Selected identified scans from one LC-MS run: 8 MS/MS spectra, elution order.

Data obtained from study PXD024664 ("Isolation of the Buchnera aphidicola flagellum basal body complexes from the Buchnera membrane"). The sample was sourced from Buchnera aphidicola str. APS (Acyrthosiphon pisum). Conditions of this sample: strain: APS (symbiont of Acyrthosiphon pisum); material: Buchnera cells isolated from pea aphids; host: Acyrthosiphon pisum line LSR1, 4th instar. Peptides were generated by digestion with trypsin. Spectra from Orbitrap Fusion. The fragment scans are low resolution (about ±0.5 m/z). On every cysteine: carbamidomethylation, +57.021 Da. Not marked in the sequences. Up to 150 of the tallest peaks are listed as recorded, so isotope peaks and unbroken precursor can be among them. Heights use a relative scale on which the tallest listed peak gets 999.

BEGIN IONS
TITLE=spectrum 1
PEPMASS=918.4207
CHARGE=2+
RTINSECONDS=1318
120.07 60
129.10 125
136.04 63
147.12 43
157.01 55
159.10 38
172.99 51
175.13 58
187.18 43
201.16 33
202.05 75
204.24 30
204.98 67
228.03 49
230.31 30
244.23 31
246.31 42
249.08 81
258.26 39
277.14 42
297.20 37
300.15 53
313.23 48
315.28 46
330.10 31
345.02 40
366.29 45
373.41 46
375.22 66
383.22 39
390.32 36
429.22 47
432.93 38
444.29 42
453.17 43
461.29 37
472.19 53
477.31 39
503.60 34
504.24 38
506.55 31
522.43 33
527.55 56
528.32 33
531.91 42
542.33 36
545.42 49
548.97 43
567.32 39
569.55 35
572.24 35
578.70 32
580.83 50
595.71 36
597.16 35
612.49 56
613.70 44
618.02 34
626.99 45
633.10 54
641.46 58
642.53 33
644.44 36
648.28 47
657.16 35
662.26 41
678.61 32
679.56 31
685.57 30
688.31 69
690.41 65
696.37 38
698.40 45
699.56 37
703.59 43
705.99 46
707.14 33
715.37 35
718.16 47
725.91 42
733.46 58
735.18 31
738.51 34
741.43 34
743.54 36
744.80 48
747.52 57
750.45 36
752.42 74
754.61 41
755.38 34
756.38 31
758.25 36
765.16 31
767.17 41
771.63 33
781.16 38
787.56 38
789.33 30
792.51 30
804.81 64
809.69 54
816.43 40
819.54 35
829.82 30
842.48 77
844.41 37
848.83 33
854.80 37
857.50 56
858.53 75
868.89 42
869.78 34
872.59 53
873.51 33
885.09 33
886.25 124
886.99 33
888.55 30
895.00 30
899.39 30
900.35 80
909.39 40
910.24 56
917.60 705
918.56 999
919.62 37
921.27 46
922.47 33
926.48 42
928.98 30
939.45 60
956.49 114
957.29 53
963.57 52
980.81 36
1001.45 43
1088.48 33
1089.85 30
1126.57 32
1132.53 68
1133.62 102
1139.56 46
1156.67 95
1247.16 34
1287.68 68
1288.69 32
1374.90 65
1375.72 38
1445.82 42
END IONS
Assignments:
- y1+ +K, 147.12
- y3+ +NE, 390.32
- y5+ +NH, 641.46
- y7+ +SN, 842.48
- y8+ +N, 956.49
- y10+ +SI, 1156.67
- y11+ +M, 1287.68
- y11++, 644.44
- y13+ +AS, 1445.82
- y14++ +S, 767.17
- y15++ +V, 816.43
- b2-H2O+, 187.18
- b5-H2O+, 444.29
- parent-H2O++, 909.39
- y8+ M+1, 957.29
- y11+ M+1, 1288.69
Putative peptide: FGVSASMSINSNNHNEK
Conf.: secure, 99%
Calculated mass: 1834.8268 Da
Cleavages seen: 10 of 16
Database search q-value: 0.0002
Protein match: Large ribosomal subunit protein bL12 (rplL, P57147)
Neutral mass: 1834.827 Da

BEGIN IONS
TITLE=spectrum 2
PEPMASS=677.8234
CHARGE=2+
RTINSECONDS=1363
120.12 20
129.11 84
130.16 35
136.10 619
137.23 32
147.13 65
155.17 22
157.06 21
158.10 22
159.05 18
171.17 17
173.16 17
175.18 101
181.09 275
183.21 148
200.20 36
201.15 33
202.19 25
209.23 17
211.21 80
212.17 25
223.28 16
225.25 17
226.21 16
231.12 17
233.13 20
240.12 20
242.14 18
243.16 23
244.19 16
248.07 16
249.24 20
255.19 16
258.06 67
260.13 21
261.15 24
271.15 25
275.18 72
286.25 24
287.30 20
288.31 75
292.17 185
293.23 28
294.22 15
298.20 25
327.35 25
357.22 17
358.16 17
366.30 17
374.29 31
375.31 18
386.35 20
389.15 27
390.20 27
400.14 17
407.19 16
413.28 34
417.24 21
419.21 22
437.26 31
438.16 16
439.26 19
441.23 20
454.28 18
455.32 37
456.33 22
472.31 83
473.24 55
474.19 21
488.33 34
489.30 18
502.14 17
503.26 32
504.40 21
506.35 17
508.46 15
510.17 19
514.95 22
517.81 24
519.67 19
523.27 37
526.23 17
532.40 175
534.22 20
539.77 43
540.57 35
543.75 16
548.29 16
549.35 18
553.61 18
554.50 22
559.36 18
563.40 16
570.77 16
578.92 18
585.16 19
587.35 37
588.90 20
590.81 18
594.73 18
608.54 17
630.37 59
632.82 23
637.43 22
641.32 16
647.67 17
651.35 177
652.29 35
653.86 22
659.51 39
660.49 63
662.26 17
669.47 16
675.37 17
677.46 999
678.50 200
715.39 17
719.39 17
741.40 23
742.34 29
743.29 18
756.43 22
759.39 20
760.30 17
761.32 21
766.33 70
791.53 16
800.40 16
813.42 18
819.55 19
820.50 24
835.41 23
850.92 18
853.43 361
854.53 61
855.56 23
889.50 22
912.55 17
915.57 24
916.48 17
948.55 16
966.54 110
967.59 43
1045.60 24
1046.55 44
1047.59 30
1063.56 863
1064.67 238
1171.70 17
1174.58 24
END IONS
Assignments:
- y1+ +R, 175.18
- y3+ +AQ, 374.29
- y4+ +N, 488.33
- y5+ +Y, 651.35
- y6+ +D, 766.33
- y7+ +S, 853.43
- y8+ +L, 966.54
- y9+ +P, 1063.56
- y9++, 532.40
- b2+ +YQ, 292.17
- b3+ +P, 389.15
- y1-NH3+, 158.10
- y7-H2O+, 835.41
- y9-H2O+, 1045.60
- y9-NH3+, 1046.55
- y10-NH3+, 1174.58
- b2-NH3+, 275.18
- y5+ M+1, 652.29
- y7+ M+1, 854.53
- y8+ M+1, 967.59
- y9-NH3+ M+1, 1047.59
- y9+ M+1, 1064.67
Putative peptide: YQPLSDYNAQR
Conf.: secure, 99%
Calculated mass: 1353.6313 Da
Cleavages seen: 8 of 10
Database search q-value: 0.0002
Protein match: DNA gyrase subunit A (gyrA, P57277)
Neutral mass: 1353.632 Da

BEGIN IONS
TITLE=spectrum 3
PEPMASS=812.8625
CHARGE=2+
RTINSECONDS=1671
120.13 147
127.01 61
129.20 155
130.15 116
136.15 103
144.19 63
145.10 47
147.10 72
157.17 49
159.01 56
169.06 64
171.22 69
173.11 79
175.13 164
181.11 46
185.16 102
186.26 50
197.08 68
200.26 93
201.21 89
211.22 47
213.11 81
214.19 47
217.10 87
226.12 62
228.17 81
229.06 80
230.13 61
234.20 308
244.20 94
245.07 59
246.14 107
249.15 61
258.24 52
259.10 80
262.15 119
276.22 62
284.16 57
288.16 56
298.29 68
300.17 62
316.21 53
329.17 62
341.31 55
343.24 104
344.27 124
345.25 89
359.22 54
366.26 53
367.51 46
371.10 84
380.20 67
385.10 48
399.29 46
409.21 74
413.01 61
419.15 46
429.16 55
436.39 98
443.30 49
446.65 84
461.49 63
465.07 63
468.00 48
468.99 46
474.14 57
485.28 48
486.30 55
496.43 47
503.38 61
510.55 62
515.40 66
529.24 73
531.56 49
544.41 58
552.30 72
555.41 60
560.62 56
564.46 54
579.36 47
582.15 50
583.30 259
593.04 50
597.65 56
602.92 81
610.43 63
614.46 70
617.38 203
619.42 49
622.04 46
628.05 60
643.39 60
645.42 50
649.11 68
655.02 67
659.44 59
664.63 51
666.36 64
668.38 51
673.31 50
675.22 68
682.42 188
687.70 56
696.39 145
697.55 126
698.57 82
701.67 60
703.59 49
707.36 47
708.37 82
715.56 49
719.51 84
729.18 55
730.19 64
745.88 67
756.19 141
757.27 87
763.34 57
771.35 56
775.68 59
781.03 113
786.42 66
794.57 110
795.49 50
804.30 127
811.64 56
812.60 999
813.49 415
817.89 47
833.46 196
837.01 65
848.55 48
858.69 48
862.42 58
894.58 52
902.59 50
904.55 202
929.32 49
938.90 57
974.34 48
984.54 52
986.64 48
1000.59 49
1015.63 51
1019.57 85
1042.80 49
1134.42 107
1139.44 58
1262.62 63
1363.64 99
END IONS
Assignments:
- y1+ +R, 175.13
- y2+ +T, 276.22
- y3+ +C, 436.39
- y4+ +F, 583.30
- y5+ +I, 696.39
- y6+ +H, 833.46
- y7+ +A, 904.55
- y8+ +D, 1019.57
- y9+ +D, 1134.42
- y10+ +Q, 1262.62
- y11+ +T, 1363.64
- y11++, 682.42
- y12++ +F, 756.19
- b2+ +NF, 262.15
- b8+, 929.32
- y1-H2O+, 157.17
- b2-H2O+, 244.20
- b4-NH3+, 474.14
- a2+, 234.20
- F immonium, 120.13
Putative peptide: NFTQDDAHIFCTR
Conf.: secure, 99%
Calculated mass: 1623.7100 Da
Cleavages seen: 12 of 12
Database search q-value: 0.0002
Protein match: Threonine--tRNA ligase (thrS, P57225)
Neutral mass: 1623.710 Da

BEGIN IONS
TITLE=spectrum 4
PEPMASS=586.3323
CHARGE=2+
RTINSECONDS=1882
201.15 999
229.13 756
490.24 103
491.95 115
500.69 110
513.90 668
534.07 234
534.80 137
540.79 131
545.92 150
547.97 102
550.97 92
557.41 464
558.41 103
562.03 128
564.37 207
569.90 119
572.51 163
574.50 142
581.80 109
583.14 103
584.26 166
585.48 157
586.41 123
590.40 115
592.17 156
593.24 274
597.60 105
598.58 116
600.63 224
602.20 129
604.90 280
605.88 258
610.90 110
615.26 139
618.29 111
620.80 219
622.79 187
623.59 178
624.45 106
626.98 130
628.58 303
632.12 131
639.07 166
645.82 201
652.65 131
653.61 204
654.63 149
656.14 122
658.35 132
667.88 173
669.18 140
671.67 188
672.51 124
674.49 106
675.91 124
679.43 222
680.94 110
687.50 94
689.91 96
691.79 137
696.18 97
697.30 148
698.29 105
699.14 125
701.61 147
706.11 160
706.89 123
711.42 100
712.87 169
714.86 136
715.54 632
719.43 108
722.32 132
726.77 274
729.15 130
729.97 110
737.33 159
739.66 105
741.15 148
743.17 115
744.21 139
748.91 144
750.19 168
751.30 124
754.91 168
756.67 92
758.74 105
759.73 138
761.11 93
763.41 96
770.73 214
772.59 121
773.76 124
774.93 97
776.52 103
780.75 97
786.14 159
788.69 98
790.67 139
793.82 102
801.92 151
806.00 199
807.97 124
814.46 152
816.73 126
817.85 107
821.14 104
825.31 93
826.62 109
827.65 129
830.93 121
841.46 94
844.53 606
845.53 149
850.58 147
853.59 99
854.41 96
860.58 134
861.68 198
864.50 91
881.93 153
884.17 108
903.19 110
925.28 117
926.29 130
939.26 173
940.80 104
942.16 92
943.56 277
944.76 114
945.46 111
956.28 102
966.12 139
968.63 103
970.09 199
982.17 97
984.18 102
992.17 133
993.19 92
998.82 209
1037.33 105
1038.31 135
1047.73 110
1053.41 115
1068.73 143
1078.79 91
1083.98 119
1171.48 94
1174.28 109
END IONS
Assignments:
- y5+, 557.41
- y6+ +A, 628.58
- y7+ +S, 715.54
- y8+ +E, 844.53
- y9+ +V, 943.56
- b2+ +DL, 229.13
- b6+, 615.26
- a2+, 201.15
- y5+ M+1, 558.41
- y8+ M+1, 845.53
- y9+ M+1, 944.76
Putative peptide: DLVESAPTVLK
Conf.: secure, 99%
Calculated mass: 1170.6496 Da
Cleavages seen: 5 of 10
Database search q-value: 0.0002
Protein match: Large ribosomal subunit protein bL12 (rplL, P57147)
Neutral mass: 1170.650 Da

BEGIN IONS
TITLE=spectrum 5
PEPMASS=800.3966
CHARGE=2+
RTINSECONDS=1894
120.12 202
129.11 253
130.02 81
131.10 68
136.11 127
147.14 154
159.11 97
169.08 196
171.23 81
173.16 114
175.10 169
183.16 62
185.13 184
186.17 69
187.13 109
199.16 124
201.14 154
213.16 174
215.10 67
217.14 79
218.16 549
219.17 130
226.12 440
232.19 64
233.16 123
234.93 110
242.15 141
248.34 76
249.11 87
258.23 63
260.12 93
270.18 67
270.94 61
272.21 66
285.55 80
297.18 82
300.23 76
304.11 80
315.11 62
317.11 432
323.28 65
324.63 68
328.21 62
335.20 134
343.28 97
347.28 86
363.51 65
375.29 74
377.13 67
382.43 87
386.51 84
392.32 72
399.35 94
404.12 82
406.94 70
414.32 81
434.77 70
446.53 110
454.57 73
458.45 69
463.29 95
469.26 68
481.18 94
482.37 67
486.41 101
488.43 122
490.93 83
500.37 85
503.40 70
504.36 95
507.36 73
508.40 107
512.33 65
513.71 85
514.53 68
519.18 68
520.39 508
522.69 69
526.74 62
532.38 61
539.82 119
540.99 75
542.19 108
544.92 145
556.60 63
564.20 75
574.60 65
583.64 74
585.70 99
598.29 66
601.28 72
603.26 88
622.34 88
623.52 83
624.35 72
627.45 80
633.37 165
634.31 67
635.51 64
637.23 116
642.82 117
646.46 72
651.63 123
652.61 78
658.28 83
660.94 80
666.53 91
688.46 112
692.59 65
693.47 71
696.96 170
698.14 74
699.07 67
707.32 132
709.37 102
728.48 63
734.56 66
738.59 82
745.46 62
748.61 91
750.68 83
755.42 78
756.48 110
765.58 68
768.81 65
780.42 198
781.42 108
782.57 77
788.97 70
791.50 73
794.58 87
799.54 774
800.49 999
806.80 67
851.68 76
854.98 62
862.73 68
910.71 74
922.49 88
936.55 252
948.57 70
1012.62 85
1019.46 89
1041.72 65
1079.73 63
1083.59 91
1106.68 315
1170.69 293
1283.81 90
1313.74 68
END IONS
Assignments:
- y1+ +K, 147.14
- y3+ +ST, 335.20
- y4+ +Q, 463.29
- y5+ +G, 520.39
- y6+ +I, 633.37
- y7+ +F, 780.42
- y9+ +GV, 936.55
- y10+ +M[+15.9949], 1083.59
- y11+ +S, 1170.69
- b2+ +GC, 218.16
- b3+ +V, 317.11
- y1-H2O+, 129.11
- parent-H2O++, 791.50
- F immonium, 120.12
- y6+ M+1, 634.31
- y7+ M+1, 781.42
Putative peptide: GCVISM[+15.9949]GVFIGQSTK
Conf.: secure, 99%
Calculated mass: 1598.7797 Da
Cleavages seen: 11 of 14
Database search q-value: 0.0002
Protein match: 2,3,4,5-tetrahydropyridine-2,6-dicarboxylate N-succinyltransferase (dapD, P57323)
Neutral mass: 1598.779 Da

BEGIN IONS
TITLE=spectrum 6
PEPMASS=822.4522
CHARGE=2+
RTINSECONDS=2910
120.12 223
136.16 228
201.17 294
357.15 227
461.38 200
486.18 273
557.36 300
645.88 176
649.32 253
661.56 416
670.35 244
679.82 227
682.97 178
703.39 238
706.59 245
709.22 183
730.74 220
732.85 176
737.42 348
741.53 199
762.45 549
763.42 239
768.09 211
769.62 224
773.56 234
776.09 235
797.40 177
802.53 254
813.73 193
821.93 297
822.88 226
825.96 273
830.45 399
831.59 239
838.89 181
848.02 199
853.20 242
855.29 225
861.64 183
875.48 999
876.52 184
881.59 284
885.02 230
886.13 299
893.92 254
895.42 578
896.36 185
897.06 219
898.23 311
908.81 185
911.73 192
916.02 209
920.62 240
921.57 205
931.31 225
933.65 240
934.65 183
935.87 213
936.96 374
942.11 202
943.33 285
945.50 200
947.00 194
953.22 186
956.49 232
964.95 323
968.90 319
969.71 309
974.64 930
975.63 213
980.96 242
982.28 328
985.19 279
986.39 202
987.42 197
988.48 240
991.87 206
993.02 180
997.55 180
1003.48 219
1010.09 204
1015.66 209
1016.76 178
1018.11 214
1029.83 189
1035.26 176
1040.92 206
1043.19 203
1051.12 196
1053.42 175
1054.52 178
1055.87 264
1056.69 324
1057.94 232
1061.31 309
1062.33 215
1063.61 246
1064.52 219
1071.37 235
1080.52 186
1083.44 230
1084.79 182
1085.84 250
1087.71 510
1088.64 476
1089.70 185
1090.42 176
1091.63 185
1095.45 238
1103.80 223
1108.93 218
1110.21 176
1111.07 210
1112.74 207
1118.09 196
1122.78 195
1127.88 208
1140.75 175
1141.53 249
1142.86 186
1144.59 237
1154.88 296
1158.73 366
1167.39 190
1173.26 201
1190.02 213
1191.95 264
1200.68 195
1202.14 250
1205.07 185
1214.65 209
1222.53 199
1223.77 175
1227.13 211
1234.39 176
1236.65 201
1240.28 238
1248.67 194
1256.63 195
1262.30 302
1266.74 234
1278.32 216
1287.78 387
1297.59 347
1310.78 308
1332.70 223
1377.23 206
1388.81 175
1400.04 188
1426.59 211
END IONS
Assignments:
- y4+, 461.38
- y6+ +SL, 661.56
- y7+ +T, 762.45
- y8+ +L, 875.48
- y9+ +V, 974.64
- y10+ +L, 1087.71
- y11+ +A, 1158.73
- y12+ +E, 1287.78
- b3+ +DLQ, 357.15
- b4+ +E, 486.18
- b5+ +A, 557.36
- b6+ +L, 670.35
- y11-H2O+, 1140.75
- a2+, 201.17
- parent-H2O++, 813.73
- y7+ M+1, 763.42
- y8+ M+1, 876.52
- y9+ M+1, 975.63
Putative peptide: DLQEALVLTSLAQSR
Conf.: secure, 99%
Calculated mass: 1642.8890 Da
Cleavages seen: 8 of 14
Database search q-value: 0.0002
Protein match: Tyrosine--tRNA ligase (tyrS, P57221)
Neutral mass: 1642.890 Da

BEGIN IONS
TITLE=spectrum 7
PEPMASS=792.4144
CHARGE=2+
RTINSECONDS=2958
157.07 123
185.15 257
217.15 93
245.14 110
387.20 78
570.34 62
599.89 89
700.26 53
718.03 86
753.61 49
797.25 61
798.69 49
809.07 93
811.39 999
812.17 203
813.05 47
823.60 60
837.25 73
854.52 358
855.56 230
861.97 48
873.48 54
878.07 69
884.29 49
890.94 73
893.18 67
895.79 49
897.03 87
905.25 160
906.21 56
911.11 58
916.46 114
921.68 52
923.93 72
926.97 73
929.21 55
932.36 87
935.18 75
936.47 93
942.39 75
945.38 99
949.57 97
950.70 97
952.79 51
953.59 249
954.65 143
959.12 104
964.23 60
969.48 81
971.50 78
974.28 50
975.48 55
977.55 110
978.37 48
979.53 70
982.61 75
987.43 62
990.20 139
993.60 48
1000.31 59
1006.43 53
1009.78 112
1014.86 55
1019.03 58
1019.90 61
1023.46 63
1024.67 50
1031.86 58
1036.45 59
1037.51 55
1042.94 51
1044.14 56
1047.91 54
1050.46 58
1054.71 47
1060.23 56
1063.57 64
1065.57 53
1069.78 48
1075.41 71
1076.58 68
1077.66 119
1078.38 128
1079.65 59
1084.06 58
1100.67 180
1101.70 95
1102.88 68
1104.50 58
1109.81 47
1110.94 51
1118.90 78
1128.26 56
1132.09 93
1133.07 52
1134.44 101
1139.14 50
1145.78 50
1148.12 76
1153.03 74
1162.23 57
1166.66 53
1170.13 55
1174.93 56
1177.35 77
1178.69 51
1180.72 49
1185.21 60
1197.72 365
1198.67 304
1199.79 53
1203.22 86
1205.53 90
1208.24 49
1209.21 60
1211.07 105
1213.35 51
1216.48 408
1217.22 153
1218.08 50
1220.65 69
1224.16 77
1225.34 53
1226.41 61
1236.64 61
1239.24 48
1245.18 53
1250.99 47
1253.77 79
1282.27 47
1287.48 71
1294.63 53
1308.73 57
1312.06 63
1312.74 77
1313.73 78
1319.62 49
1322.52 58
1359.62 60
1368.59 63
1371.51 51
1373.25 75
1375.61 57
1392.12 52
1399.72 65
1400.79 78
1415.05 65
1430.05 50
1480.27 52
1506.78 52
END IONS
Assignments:
- y4+, 570.34
- y7+ +GNL, 854.52
- y8+ +V, 953.59
- y9+ +F, 1100.67
- y10+ +P, 1197.72
- y11+ +D, 1312.74
- y12+ +S, 1399.72
- b2+ +IA, 185.15
- b4+ +SD, 387.20
- y8-NH3+, 936.47
- y10-NH3+, 1180.72
- y1-H2O+ or a2+, 157.07
- y7+ M+1, 855.56
- y8+ M+1, 954.65
- y9+ M+1, 1101.70
- y10+ M+1, 1198.67
- y11+ M+1, 1313.73
Putative peptide: IASDPFVGNLTFFR
Conf.: secure, 99%
Calculated mass: 1582.8144 Da
Cleavages seen: 7 of 13
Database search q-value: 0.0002
Protein match: Elongation factor G (fusA, P57593)
Neutral mass: 1582.814 Da

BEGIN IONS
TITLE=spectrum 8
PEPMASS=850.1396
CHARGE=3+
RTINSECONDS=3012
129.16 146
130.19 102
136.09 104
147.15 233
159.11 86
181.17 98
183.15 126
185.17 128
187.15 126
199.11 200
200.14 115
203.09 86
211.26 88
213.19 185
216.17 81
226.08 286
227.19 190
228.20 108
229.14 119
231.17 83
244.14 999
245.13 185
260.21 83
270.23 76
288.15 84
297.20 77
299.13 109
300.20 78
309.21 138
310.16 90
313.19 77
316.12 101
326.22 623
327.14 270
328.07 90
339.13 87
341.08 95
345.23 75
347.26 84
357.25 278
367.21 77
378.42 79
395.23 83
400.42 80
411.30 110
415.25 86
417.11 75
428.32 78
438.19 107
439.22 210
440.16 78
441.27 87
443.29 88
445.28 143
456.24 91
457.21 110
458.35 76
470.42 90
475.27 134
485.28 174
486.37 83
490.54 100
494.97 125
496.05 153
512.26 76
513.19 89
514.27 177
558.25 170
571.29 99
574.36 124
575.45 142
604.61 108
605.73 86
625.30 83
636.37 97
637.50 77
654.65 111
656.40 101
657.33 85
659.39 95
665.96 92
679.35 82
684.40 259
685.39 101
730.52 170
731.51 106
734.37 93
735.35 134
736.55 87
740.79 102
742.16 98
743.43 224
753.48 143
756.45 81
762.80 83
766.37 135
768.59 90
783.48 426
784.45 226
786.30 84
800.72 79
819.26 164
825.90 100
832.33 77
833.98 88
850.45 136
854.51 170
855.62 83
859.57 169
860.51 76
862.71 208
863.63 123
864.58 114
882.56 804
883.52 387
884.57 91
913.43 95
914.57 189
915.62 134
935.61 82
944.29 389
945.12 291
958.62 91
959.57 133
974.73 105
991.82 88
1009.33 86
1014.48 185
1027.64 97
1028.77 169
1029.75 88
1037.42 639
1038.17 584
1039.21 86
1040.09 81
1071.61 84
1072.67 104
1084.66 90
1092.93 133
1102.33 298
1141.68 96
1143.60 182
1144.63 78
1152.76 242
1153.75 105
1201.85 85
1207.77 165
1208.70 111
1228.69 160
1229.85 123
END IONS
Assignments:
- y1+ +K, 147.15
- y2+ +P, 244.14
- y3+ +I, 357.25
- y4+ +I, 470.42
- y8+, 914.57
- y9+ +I, 1027.64
- y10+ +N, 1141.68
- y11+ +S, 1228.69
- y15++, 833.98
- b4+, 443.29
- b5+ +A, 514.27
- b6+ +G, 571.29
- b7+ +I, 684.40
- b8+ +V, 783.48
- b9+ +V, 882.56
- b12+ +PLD, 1207.77
- b12++, 604.61
- y1-H2O+, 129.16
- b2-H2O+, 231.17
- b3-H2O+, 288.15
- b7+ M+1, 685.39
- b8+ M+1, 784.45
- y8+ M+1, 915.62
- b12+ M+1, 1208.70
- y11+ M+1, 1229.85
Putative peptide: FTGHAGIVVPLDISNIDTDIIIPK
Conf.: secure, 99%
Calculated mass: 2547.3948 Da
Cleavages seen: 15 of 23
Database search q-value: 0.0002
Protein match: 3-isopropylmalate dehydratase small subunit (leuD, P56935)
Neutral mass: 2547.397 Da